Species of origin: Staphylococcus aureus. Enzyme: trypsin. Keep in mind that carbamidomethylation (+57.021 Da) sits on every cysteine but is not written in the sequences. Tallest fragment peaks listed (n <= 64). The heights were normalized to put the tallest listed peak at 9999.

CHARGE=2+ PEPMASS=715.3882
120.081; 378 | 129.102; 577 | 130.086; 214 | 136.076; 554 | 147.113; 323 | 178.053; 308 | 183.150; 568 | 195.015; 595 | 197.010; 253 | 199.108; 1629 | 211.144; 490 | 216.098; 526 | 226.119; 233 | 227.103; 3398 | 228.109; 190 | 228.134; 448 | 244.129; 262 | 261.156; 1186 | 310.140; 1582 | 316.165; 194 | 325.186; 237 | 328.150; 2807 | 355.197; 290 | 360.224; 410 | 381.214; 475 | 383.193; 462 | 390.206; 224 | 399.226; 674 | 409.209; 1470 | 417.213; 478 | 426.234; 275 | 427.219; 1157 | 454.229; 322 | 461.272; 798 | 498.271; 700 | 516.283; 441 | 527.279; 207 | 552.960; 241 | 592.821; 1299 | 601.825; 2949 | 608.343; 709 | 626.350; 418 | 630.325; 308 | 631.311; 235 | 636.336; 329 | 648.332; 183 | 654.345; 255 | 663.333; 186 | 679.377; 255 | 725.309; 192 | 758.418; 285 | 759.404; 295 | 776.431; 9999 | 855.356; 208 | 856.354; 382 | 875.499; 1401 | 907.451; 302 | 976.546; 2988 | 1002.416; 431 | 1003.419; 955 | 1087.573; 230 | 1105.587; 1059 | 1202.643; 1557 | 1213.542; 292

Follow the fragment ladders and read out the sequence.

The neutral mass of the precursor (m/z 715.3882, 2+) is 1428.762 Da.

Reading the y ions from the C-terminus, with water plus a proton (19.018) as the start:
y1 147.113: +128.095 = K
y2 261.156: +114.043 = N
y3 360.224: +99.068 = V
y4 461.272: +101.048 = T
y5 608.343: +147.071 = F
y6 679.377: +71.034 = A
y7 776.431: +97.054 = P
y8 875.499: +99.068 = V
y9 976.546: +101.047 = T
y10 1105.587: +129.041 = E
y11 1202.643: +97.056 = P
Gap from the last y ion to MH+: 227.13 = a gap consistent with A + R, or L/I + N, or Q + V

Series: b; read from: N-terminus; start: a proton (1.007):
b? 228.134: +227.127 = a gap consistent with A + R, or L/I + N, or Q + V
b? 325.186: +97.052 = P
b? 454.229: +129.043 = E
b? 654.345: +200.116 = a gap consistent with L/I + S, or T + V

Result: [gap 227.127]PETVPAFTVNK, incomplete where a mass is shown.

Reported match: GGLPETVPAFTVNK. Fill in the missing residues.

The gap of 227.127 is GGL, calculated 227.127.
Whole peptide: calculated 1428.761 Da, measured 1428.762.

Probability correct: 99%
Marked peaks: 120.081 = imm(F); 129.102 = y1-H2O; 130.086 = y1-NH3; 147.113 = y1; 183.150 = int LP-CO; 199.108 = int PE-CO; 211.144 = int LP; 227.103 = int PE; 228.109 = int PE isotope; 228.134 = b3; 244.129 = y2-NH3; 261.156 = y2; 310.140 = int PET-H2O; 316.165 = int PAF; 325.186 = b4; 328.150 = int PET; 360.224 = y3; 417.213 = int PAFT; 426.234 = a5; 427.219 = int PETV; 454.229 = b5; 461.272 = y4; 516.283 = int PAFTV; 592.821 = y11-H2O++; 601.825 = y11++; 608.343 = y5; 626.350 = a7; 630.325 = int PAFTVN; 636.336 = b7-H2O; 654.345 = b7; 679.377 = y6; 758.418 = y7-H2O; 759.404 = y7-NH3; 776.431 = y7; 875.499 = y8; 976.546 = y9; 1087.573 = y10-H2O; 1105.587 = y10; 1202.643 = y11